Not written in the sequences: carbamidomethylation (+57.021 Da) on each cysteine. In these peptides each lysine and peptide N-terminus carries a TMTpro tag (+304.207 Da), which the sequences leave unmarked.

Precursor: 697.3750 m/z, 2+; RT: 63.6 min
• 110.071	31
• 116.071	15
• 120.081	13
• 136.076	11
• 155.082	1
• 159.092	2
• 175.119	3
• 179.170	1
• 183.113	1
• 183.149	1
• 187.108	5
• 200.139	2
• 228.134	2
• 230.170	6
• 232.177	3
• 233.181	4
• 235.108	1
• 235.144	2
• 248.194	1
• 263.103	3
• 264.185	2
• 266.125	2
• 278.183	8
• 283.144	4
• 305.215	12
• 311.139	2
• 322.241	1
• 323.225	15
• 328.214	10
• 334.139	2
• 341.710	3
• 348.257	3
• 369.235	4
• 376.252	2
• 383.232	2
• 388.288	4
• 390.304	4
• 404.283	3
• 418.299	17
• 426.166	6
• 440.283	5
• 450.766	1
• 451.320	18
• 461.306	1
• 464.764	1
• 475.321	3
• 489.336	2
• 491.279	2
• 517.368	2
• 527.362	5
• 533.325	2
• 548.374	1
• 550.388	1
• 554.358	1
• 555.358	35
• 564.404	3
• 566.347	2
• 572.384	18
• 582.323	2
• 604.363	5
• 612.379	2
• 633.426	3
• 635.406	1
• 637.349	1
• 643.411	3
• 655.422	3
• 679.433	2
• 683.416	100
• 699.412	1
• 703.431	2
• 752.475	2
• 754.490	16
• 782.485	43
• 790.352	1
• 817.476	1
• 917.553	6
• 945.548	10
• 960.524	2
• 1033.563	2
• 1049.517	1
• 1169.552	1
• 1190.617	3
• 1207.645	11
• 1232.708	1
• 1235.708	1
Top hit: LHQVYFDAP (confidence 0.99)
Modified residues: only the fixed ones
Calculated monoisotopic mass: 1392.7362 Da
Matched intensity: 67%
Cleavages seen: 7 of 8
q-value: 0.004
From protein: Synaptophysin (Syp, P07825)
Residues: 71-79
Order not fixed by the main ion series: F6-D7
Ions assigned: 116.071: y1 | 187.108: y2 | 418.299: b1 | 555.358: b2 | 683.416: b3 | 782.485: b4 | 945.548: b5 | 1207.645: b7 | 383.232: b4-NH3 2+ | 464.764: b5-NH3 2+ | 1190.617: b7-NH3 | 390.304: a1 | 527.362: a2 | 655.422: a3 | 754.490: a4 | 917.553: a5 | 200.139: int QV-CO | 228.134: int QV | 235.108: int FD-CO | 263.103: int FD | 266.125: int HQ | 283.144: int YF-CO | 311.139: int YF | 334.139: int FDA | 426.166: int YFD | 110.071: imm. H | 120.081: imm. F | 136.076: imm. Y | 305.215: cleaved tag

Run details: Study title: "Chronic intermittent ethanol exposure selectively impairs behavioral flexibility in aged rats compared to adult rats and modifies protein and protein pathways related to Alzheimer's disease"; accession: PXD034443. Species: Rattus norvegicus. Enzymatic digestion was performed using trypsin. The instrument in this experiment was Q Exactive HF.